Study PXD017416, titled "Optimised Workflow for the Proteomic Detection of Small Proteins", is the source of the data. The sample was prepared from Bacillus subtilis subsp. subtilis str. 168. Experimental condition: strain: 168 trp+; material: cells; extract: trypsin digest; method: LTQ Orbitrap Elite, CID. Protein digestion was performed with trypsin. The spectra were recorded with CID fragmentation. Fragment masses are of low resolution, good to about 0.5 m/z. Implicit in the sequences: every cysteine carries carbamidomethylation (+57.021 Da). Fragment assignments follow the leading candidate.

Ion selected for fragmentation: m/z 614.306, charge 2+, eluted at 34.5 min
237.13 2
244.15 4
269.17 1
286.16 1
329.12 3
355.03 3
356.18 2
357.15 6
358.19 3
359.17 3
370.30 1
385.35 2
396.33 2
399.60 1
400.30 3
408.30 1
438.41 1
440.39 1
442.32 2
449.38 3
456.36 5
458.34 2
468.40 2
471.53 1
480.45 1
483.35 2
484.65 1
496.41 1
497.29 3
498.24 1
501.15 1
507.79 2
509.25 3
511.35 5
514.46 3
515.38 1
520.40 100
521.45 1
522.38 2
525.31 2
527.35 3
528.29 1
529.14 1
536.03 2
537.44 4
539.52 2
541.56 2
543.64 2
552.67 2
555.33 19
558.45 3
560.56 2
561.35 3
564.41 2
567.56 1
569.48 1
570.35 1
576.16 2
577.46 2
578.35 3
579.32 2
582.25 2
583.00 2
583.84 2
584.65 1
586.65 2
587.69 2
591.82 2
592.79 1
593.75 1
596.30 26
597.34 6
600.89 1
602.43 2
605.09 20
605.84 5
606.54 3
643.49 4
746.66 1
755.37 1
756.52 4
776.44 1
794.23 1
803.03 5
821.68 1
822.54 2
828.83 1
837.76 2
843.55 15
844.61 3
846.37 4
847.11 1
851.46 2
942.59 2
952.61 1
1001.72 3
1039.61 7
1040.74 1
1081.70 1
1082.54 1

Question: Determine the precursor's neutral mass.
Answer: The calculation (m/z − 1.00728) × 2 returns 1226.597 Da.

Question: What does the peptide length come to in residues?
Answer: 11 amino acid residues.

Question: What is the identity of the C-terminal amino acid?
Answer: Lysine, symbol K.

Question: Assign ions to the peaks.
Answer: y4 = 514.46, y5 +E = 643.49, y6 +I = 756.52, y7 +S = 843.55, y8 +V = 942.59, y9 +P = 1039.61, y9^2 = 520.40, y4-NH3 = 497.29, parent-H2O^2 = 605.09, y4 isotope = 515.38, y7 isotope = 844.61, y9 isotope = 1040.74

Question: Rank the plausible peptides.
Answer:
1) GMPVSIEHTEK [0.99]

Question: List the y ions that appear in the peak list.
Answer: y4, y5, y6, y7, y8 and y9.